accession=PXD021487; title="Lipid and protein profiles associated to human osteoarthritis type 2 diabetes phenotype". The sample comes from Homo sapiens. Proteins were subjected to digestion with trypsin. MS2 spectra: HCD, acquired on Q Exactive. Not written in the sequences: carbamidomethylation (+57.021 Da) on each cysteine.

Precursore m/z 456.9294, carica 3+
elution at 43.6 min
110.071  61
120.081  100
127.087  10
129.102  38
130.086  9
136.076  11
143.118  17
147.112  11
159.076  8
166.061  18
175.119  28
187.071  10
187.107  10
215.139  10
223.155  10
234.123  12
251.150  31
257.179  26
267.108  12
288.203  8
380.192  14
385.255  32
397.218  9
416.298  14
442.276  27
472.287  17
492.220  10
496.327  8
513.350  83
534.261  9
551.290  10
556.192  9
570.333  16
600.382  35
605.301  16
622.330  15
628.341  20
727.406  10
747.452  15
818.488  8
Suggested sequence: unassigned